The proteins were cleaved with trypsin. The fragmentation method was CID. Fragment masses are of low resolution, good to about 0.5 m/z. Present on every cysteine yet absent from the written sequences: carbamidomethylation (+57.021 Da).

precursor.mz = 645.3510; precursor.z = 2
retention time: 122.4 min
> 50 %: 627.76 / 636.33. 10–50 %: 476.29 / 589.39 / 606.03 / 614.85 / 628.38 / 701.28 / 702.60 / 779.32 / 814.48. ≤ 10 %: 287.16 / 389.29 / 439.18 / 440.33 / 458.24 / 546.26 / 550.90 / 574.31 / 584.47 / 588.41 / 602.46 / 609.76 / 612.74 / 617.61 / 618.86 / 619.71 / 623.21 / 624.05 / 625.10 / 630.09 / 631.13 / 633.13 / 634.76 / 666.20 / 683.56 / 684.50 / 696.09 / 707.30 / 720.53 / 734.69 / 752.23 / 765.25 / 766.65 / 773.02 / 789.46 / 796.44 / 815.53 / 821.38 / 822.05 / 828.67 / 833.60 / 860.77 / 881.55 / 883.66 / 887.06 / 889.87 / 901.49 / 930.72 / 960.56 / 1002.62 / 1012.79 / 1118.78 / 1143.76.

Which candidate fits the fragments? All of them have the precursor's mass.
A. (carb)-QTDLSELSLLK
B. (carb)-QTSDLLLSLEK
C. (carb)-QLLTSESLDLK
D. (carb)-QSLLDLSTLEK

Candidate B: (carb)-QTSDLLLSLEK. Compare the matched b and y ions: 6 for A, 11 for B, 2 for C and 4 for D.

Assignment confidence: probable, 90%
Peak labels:
ion	m/z
prec-H2O++	636.33
y4	476.29
y5	589.39
b7	814.48
b6	701.28
y6	702.60
y10	1118.78
y10-H2O++	550.90
b7-H2O	796.44
b5	588.41
y3	389.29
y8	930.72
b10	1143.76
b8	901.49